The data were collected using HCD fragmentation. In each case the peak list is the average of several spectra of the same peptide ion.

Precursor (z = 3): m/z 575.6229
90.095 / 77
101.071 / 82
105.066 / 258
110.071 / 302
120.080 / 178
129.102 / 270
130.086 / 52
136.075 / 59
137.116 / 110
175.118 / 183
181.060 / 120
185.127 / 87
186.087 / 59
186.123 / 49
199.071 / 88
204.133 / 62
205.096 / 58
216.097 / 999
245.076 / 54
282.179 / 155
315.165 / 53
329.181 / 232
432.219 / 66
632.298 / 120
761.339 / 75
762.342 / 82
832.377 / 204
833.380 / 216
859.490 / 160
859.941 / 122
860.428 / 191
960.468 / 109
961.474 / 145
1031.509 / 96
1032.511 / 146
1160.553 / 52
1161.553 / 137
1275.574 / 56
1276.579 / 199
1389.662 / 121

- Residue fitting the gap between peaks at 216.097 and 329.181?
  A gap of 113.084 fits leucine or isoleucine (L/I), residue mass 113.084.

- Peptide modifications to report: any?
  Yes. To be listed: a heavy SILAC label on K8.

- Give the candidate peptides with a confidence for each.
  {"SQILDEAK(+8)AEAEQER": "99%"}

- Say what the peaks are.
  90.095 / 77 [unassigned]
101.071 / 82 [Q immonium]
105.066 / 258 [unassigned]
110.071 / 302 [unassigned]
120.080 / 178 [unassigned]
129.102 / 270 [unassigned]
130.086 / 52 [unassigned]
136.075 / 59 [unassigned]
137.116 / 110 [unassigned]
175.118 / 183 [y1]
181.060 / 120 [unassigned]
185.127 / 87 [unassigned]
186.087 / 59 [unassigned]
186.123 / 49 [unassigned]
199.071 / 88 [b2-17]
204.133 / 62 [unassigned]
205.096 / 58 [unassigned]
216.097 / 999 [b2]
245.076 / 54 [unassigned]
282.179 / 155 [unassigned]
315.165 / 53 [unassigned]
329.181 / 232 [b3]
432.219 / 66 [y3]
632.298 / 120 [y5]
761.339 / 75 [y6]
762.342 / 82 [unassigned]
832.377 / 204 [y7]
833.380 / 216 [y7 13C]
859.490 / 160 [unassigned]
859.941 / 122 [unassigned]
860.428 / 191 [unassigned]
960.468 / 109 [unassigned]
961.474 / 145 [unassigned]
1031.509 / 96 [unassigned]
1032.511 / 146 [unassigned]
1160.553 / 52 [unassigned]
1161.553 / 137 [unassigned]
1275.574 / 56 [unassigned]
1276.579 / 199 [unassigned]
1389.662 / 121 [unassigned]